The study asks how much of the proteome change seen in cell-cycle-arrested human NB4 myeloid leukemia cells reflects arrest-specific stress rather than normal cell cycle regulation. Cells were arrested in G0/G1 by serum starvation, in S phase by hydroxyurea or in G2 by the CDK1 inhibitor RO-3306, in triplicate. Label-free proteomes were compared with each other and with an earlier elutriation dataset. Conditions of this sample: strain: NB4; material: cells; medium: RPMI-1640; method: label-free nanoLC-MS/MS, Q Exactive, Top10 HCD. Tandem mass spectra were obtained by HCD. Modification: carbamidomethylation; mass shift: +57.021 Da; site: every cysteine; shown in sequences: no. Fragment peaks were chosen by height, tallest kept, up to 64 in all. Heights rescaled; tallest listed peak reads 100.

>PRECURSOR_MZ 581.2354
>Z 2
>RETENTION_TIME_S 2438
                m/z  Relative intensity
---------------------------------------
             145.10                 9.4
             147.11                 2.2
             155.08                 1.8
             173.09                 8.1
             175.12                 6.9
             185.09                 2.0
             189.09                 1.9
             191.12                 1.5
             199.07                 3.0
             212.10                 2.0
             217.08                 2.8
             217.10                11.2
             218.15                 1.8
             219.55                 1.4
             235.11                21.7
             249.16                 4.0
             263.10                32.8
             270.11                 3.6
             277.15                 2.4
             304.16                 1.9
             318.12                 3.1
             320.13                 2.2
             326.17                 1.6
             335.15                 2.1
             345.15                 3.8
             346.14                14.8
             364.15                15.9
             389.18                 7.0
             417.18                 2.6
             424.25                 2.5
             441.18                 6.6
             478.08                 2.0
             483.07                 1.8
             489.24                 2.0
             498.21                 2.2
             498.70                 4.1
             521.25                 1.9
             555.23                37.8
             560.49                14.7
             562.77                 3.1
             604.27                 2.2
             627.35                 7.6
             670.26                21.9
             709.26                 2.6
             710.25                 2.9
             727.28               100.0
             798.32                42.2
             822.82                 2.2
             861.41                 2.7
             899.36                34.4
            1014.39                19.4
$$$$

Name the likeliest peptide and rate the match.
FDTAGN[Deamidated]GYCR
Confidence in the match: near certain

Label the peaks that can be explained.
m/z 145.10: internal-TA-28
m/z 155.08: internal-TA-18
m/z 173.09: internal-TA
m/z 175.12: y1
m/z 189.09: internal-DT-28
m/z 199.07: internal-DT-18
m/z 217.08: internal-DT
m/z 235.11: a2
m/z 263.10: b2
m/z 318.12: y2-17
m/z 335.15: y2
m/z 346.14: b3-18
m/z 364.15: b3
m/z 417.18: b4-18
m/z 441.18: y8-18^2+
m/z 498.21: y3
m/z 498.70: y9-18^2+
m/z 555.23: y4
m/z 670.26: y5
m/z 710.25: y6-17
m/z 727.28: y6
m/z 798.32: y7
m/z 899.36: y8
m/z 1014.39: y9

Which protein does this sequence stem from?
Fatty acid synthase (FASN, P49327), residues 215 to 224.

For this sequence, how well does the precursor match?
The calculated value is m/z 581.2351, and the resulting error is +0.5 ppm.